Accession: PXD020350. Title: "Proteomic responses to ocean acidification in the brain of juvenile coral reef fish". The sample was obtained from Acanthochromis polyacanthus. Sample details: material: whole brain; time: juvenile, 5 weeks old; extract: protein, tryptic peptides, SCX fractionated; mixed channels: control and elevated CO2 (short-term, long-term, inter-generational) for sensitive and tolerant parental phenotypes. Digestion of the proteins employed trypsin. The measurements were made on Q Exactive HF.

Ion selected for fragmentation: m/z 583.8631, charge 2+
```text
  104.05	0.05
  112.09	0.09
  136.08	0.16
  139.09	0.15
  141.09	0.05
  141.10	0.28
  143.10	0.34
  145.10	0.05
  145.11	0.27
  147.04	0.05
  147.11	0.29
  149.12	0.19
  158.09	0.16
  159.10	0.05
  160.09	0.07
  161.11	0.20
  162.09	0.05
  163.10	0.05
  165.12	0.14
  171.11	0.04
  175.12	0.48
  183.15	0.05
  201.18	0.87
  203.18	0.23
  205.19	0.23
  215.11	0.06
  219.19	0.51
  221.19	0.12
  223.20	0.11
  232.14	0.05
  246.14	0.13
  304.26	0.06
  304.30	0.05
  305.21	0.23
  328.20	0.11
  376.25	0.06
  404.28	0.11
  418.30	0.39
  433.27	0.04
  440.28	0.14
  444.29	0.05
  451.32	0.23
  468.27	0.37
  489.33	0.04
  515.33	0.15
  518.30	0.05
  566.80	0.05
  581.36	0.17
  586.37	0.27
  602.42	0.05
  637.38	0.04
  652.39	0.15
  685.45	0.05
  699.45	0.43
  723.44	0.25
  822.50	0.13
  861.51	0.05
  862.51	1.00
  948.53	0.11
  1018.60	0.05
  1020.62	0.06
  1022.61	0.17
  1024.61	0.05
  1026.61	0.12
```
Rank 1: [iTRAQ8plex]-YLAAVLGR
Assignment confidence: very high, 99%
Chemical formula: C47[13C]7H91N14[15N]O13; Calculated monoisotopic mass: 1165.7126 Da; Precursor mass error: -0.8 ppm; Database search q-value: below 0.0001; Measured neutral mass: 1165.712 Da
Marked peaks: 175.12 is y1, 699.45 is y7, 468.27 is b1, 586.37 is y6, 723.44 is b4, 305.21 is tag ion, 581.36 is b2, 136.08 is Y immonium, 158.09 is y1-NH3, 652.39 is b3, 515.33 is y5, 440.28 is a1, 822.50 is b5, 328.20 is y3-NH3, 112.09 is R-NH3 immonium, 215.11 is y2-NH3, 232.14 is y2, 444.29 is y4